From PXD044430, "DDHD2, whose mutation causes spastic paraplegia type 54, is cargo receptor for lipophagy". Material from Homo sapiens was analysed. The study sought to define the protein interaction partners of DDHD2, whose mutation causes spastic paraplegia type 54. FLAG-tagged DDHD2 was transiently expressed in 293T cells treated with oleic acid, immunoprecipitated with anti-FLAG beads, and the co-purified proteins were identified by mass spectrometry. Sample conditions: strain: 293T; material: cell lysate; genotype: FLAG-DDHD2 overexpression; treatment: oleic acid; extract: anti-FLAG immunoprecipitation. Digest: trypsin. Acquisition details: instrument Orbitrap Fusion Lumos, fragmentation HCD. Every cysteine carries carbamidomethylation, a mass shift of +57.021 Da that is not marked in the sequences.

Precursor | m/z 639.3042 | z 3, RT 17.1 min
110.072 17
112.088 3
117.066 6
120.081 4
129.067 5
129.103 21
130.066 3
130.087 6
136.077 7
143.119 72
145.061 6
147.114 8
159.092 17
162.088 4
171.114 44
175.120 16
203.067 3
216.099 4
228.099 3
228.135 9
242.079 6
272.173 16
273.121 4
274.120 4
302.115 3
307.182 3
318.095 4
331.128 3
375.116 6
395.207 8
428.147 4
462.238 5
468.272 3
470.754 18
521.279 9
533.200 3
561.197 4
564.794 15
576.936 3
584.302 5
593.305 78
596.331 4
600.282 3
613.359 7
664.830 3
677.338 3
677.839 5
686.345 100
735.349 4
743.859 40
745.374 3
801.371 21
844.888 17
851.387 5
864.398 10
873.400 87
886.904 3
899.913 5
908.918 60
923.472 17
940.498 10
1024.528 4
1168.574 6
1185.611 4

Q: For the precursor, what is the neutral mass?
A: Using (m/z − 1.00728) × 3, the mass is 1914.891 Da.

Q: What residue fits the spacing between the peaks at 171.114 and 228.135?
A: A residue mass of 57.021, that of glycine (G), matches the observed gap of 57.021.

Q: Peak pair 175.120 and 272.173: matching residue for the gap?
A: The residue mass of proline (P) is 97.053, which matches the gap of 97.053.

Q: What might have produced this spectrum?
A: VAGSDDWGSTPTEQGRPR
How sure: 0.99

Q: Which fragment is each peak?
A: R-NH3 immonium = 112.088; int GS-CO = 117.066; int AG = 129.067; a(2) = 143.119; int GS = 145.061; W immonium = 159.092; b(2) = 171.114; y(1) = 175.120; int SD = 203.067; int AGS = 216.099; b(3) = 228.135; y(2) = 272.173; int DW-CO = 274.120; int DW = 302.115; y(5)++ = 307.182; int SDD = 318.095; int AGSD = 331.128; int GSDD = 375.116; y(8)-NH3++ = 462.238; y(4)-NH3 = 468.272; y(8)++ = 470.754; y(9)++ = 521.279; y(10)++ = 564.794; y(11)-H2O++ = 584.302; y(11)++ = 593.305; y(5)-NH3 = 596.331; y(5) = 613.359; y(12)-H2O++ = 677.338; y(12)-H2O++ isotope = 677.839; y(12)++ = 686.345; y(13)-NH3++ = 735.349; y(13)++ = 743.859; y(14)++ = 801.371; y(15)++ = 844.888; y(16)-H2O++ = 864.398; y(16)++ = 873.400; y(17)-H2O++ = 899.913; y(17)++ = 908.918; y(8)-NH3 = 923.472; y(8) = 940.498; y(9)-NH3 = 1024.528; y(11)-NH3 = 1168.574; y(11) = 1185.611